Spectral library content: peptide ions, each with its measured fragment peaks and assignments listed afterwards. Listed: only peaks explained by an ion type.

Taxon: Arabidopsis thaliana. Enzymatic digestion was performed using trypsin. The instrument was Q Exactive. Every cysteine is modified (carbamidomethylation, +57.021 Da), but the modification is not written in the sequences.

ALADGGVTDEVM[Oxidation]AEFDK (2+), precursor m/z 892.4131
120.082	57	immonium F
129.103	45	y1-H2O+
130.087	18	y1-NH3+
147.114	40	y1+
157.134	100	a2+
185.129	99	b2+
201.125	22	internal VT
230.078	17	internal DGG
256.167	20	b3+
301.116	21	internal ADGG
409.210	29	y3+
538.252	19	y4+
609.292	37	y5+
692.327	20	y6-CH4SO+
756.330	32	y6+
855.390	23	y7+
984.435	23	y8+
1099.464	29	y9+
1136.516	62	y10-CH4SO+
1200.516	86	y10+
1349.620	24	y13-CH4SO+
1356.605	18	y12+
1413.618	23	y13+
1528.639	19	y14+
Assignment confidence: 99%

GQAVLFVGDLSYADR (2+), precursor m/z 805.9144
120.082	61	immonium F
175.120	37	y1+
186.088	82	b2+
257.126	100	b3+
724.368	53	y6+
896.413	98	y8+
995.487	76	y9+
1142.552	94	y10+
1255.635	81	y11+
Assignment confidence: 99%

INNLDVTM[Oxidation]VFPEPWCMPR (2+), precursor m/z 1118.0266
175.120	7	y1+
228.136	28	b2+
229.096	8	internal NN
272.173	15	y2+
342.179	30	b3+
343.161	9	internal NLD
403.214	8	y3+
457.207	9	internal NNLD
563.252	14	y4+
570.292	8	b5+
669.359	6	b6+
846.379	62	y6+
1072.476	100	y8+
1219.546	66	y9+
1318.616	20	y10+
1401.654	13	y11-CH4SO+
1502.708	28	y12-CH4SO+
1566.706	16	y12+
1601.761	8	y13-CH4SO+
1716.788	9	y14-CH4SO+
1780.795	7	y14+
Assignment confidence: 99%

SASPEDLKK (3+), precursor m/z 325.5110
129.103	100	y1-H2O+
130.087	28	y1-NH3+
131.082	82	a2+
147.113	34	y1+
157.098	19	internal SP-CO
159.077	37	b2+
185.093	15	internal SP
194.651	10	y3++
199.109	5	internal PE-CO
227.104	9	internal PE
242.187	4	internal LK
245.079	5	internal ED
275.208	21	y2+
342.132	32	internal PED
356.205	8	y6-H2O++
365.212	38	y6++
388.294	13	y3+
429.163	4	internal SPED
455.214	9	internal PEDL
503.321	14	y4+
614.355	12	y5-H2O+
632.365	31	y5+
729.417	15	y6+
Assignment confidence: 99%

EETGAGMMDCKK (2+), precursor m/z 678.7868
129.103	45	y1-H2O+
130.088	13	y1-NH3+
147.114	24	y1+
159.078	16	internal TG
231.099	51	a2+
241.084	20	b2-H2O+
259.093	27	b2+
289.134	19	internal CK
342.132	15	b3-H2O+
399.153	29	b4-H2O+
435.241	38	y3+
470.704	11	y8++
499.219	8	y9++
527.216	16	b6-H2O+
549.743	25	y10++
550.262	32	y4+
669.779	22	parent-H2O++
681.312	38	y5+
812.346	24	y6+
869.373	100	y7+
940.412	22	y8+
997.433	49	y9+
1098.484	53	y10+
Assignment confidence: 99%

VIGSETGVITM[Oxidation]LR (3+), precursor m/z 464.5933
145.062	7	internal GS
175.120	24	y1+
185.166	99	a2+
213.161	35	b2+
258.145	7	internal IGS
288.204	19	y2+
375.156	6	internal GSET
435.241	18	y3+
472.294	69	y4-CH4SO+
536.289	100	y4+
585.375	88	y5-CH4SO+
626.317	15	b7-H2O+
644.330	8	b7+
649.374	85	y5+
741.469	25	y7-CH4SO+
748.438	6	y6+
805.462	17	y7+
Assignment confidence: 99%